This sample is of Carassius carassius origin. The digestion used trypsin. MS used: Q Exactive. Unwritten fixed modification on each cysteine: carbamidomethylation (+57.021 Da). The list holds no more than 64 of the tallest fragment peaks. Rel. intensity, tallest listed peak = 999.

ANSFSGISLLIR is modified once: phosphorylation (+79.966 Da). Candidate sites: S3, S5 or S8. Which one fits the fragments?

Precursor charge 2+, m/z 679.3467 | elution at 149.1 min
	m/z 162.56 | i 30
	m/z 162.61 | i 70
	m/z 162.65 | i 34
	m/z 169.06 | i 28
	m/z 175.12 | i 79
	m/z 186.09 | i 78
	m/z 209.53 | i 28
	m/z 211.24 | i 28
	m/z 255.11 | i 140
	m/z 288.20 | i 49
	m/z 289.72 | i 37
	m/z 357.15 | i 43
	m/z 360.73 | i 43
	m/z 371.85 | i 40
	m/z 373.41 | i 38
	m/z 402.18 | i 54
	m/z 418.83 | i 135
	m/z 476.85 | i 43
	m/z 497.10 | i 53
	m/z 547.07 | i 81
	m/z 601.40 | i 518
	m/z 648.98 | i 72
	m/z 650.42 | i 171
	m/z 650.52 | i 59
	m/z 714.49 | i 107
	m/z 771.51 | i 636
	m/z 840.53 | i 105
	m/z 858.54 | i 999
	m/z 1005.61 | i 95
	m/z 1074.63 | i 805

So it is S3: ANS(+79.97)FSGISLLIR. The assignment to S3 agrees with y(8) at 858.54 and y(9) at 1005.61, while the assignment to S5 does not. y(5) at 601.40, y(7) at 771.51 and y(8) at 858.54 will fit S3 but will not fit S8.

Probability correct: 99%
What each peak is: 175.12 [y(1)] | 288.20 [y(2)] | 601.40 [y(5)] | 714.49 [y(6)] | 771.51 [y(7)] | 858.54 [y(8)] | 1005.61 [y(9)] | 186.09 [b(2)] | 840.53 [y(8)-H2O] | 1074.63 [y(10)-H3PO4] | 169.06 [b(2)-NH3] | 255.11 [b(3)-H3PO4] | 402.18 [b(4)-H3PO4]